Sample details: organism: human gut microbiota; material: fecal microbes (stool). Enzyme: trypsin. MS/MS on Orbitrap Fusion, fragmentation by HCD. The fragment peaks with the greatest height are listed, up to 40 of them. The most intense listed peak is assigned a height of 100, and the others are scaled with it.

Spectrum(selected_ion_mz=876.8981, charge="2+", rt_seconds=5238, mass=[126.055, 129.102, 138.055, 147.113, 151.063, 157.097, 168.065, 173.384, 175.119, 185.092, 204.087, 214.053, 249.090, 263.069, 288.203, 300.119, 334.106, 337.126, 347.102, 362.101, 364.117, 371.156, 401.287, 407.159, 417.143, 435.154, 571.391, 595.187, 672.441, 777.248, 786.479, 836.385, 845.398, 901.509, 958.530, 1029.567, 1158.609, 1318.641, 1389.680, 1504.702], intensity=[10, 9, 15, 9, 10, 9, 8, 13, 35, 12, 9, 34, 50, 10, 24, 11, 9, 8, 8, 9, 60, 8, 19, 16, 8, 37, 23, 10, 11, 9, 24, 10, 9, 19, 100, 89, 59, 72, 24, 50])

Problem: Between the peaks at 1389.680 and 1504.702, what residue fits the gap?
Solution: Measured gap 115.022 versus residue mass 115.027: a match to aspartate (D).

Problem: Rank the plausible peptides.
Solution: TM[Oxidation]DAC[Carbamidomethyl]EAGDNTGLLLR (firm)

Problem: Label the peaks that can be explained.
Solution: {"y1": 175.119, "y2": 288.203, "y3": 401.287, "y5": 571.391, "y6": 672.441, "y7": 786.479, "y8": 901.509, "y9": 958.530, "y10": 1029.567, "y11": 1158.609, "y12": 1318.641, "y13": 1389.680, "y14": 1504.702, "b2": 249.090, "b3": 364.117, "b4": 435.154, "b5": 595.187, "b2-CH4SO": 185.092, "b3-CH4SO": 300.119, "b4-CH4SO": 371.156, "b4-H2O": 417.143, "b7-H2O": 777.248, "a4": 407.159, "int. M[Oxidation]D": 263.069, "int. M[Oxidation]DA": 334.106, "int. DAC[Carbamidomethyl]": 347.102}

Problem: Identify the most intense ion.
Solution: The signal at m/z 958.530 corresponds to y9, namely the last 9 residues (GDNTGLLLR), charge 1+.

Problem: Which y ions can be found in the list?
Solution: y1, y2, y3, y5, y6, y7, y8, y9, y10, y11, y12, y13 and y14.

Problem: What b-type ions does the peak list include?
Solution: b2, b3, b4 and b5.

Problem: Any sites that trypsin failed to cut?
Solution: No, none.